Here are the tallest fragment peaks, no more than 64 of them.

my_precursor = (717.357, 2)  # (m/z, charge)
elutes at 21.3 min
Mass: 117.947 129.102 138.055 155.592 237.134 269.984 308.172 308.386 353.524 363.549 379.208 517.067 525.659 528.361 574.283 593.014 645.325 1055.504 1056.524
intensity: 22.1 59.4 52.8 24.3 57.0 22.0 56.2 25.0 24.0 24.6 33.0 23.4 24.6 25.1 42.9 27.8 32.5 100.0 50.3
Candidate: VHAAPPSEAPGGESK (very likely)
PTMs: none; Molecular formula: C61H96N18O22; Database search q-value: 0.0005; From protein: 14 kDa phosphohistidine phosphatase (PHPT1, P83468); Protein positions: 27-41; Measured neutral mass: 1432.699 Da
Fragment ions:
| m/z | ion |
|---|---|
| 1055.504 | y11 |
| 129.102 | y1-H2O |
| 237.134 | b2 |
| 308.172 | b3 |
| 574.283 | y6 |
| 379.208 | b4 |
| 645.325 | y7 |

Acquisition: Sample: Oryctolagus cuniculus. The proteins had been digested by trypsin. The instrument in this experiment was Orbitrap Exploris 240.